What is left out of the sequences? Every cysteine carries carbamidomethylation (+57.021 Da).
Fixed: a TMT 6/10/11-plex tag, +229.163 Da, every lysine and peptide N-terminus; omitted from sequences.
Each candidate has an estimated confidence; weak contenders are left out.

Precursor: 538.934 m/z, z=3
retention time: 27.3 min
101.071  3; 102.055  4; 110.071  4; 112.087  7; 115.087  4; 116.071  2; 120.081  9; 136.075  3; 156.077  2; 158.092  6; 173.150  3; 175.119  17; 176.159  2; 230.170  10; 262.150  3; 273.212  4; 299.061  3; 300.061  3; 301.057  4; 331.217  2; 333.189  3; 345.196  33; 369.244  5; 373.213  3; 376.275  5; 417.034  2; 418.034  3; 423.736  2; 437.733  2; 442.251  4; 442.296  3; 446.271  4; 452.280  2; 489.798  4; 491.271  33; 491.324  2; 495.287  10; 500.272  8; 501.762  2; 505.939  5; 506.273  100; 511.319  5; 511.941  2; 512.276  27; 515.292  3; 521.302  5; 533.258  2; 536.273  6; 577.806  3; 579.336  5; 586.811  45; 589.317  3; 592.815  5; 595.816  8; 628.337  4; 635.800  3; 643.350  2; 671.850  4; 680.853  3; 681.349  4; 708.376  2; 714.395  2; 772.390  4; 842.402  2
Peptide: DPFREQS(+79.97)LASR (confidence 99%)
Monoisotopic mass: 1613.7766 Da | Explained intensity: 60% | Cleavages seen: 10 of 10 | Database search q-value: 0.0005 | Residues whose order the peaks leave open: none
Peak assignments:
175.119 → y1
262.150 → y2
333.189 → y3
446.271 → y4
635.800 → y10^2+
345.196 → b1
442.251 → b2
589.317 → b3
373.213 → b4^2+
437.733 → b5^2+
501.762 → b6^2+
158.092 → y1-NH3
515.292 → y5-H3PO4
643.350 → y6-H3PO4
772.390 → y7-H3PO4
586.811 → y10-H3PO4^2+
536.273 → b7-H3PO4^2+
592.815 → b8-H3PO4^2+
628.337 → b9-H3PO4^2+
671.850 → b10-H3PO4^2+
506.273 → parent-H3PO4^3+
533.258 → parent-NH3^3+
101.071 → Q immonium
102.055 → E immonium
112.087 → R-NH3 immonium
120.081 → F immonium
230.170 → tag ion

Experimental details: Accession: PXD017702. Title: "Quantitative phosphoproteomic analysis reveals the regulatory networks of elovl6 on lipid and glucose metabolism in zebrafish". Sample organism: Danio rerio. Experimental condition: material: liver; extract: IMAC phosphopeptide enrichment; tmt mix: wild type and elovl6 knockout livers. The peptides result from digestion with trypsin. Tandem mass spectra were obtained on Q Exactive Plus by means of HCD fragmentation.